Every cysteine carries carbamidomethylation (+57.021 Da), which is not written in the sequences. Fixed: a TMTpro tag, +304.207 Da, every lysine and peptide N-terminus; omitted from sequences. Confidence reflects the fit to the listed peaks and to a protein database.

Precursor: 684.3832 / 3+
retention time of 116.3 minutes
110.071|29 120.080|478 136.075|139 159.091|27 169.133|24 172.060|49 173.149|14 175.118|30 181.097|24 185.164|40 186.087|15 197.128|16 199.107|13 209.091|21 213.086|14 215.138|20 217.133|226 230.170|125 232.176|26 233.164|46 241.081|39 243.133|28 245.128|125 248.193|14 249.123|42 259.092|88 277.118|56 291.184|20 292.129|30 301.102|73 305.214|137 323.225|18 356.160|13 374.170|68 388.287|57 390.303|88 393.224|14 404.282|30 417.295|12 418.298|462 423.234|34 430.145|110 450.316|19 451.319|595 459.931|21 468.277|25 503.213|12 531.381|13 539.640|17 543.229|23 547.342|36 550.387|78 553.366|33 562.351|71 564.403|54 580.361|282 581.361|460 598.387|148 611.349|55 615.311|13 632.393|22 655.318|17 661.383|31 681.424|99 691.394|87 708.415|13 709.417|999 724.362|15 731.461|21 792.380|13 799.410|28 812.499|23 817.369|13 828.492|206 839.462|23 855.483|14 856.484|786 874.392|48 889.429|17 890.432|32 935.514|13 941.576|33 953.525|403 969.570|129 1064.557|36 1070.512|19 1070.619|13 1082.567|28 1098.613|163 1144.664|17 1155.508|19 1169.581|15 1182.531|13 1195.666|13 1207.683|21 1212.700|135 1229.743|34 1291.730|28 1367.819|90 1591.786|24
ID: LYQFIEPFEEK
Reliability: 0.99
Modifications: only the fixed ones
Elemental formula: C86[13C]14H149N15[15N]4O26
Calculated monoisotopic mass: 2050.1272 Da
Share of listed intensity explained: 75%
Bonds covered: 9 of 10
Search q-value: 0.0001
Source protein: CCR4-NOT transcription complex subunit 10 (Cnot10, Q8BH15)
Location: 136-146
Order not shown by the fragments: F8-E9
Interpreted peaks: 709.417 (b3) | 856.484 (b4) | 451.319 (y1) | 120.080 (imm. F) | 418.298 (b1) | 581.361 (b2) | 953.525 (y5) | 580.361 (y2) | 217.133 (int PF-CO) | 828.492 (a4) | 1098.613 (b6) | 136.075 (imm. Y) | 305.214 (tag ion) | 969.570 (b5) | 245.128 (int PF) | 681.424 (a3) | 259.092 (int EE) | 390.303 (a1) | 691.394 (y3-H2O) | 562.351 (y2-H2O) | 374.170 (int EPF) | 277.118 (int FE) | 249.123 (int FE-CO) | 241.081 (int EE-H2O) | 1064.557 (y6-H2O) | 553.366 (a2) | 941.576 (a5) | 292.129 (int YQ) | 243.133 (int IE) | 1082.567 (y6) | 839.462 (b4-NH3) | 215.138 (int IE-CO) | 935.514 (y5-H2O) | 1195.666 (b7) | 356.160 (int EPF-H2O) | 1070.619 (a6) | 503.213 (int EPFE)

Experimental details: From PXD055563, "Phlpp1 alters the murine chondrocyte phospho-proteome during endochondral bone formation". The sample was taken from Mus musculus. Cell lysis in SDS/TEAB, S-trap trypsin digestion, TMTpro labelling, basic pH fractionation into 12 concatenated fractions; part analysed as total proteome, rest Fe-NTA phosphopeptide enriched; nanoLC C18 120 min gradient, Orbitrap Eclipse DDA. The digestion used trypsin.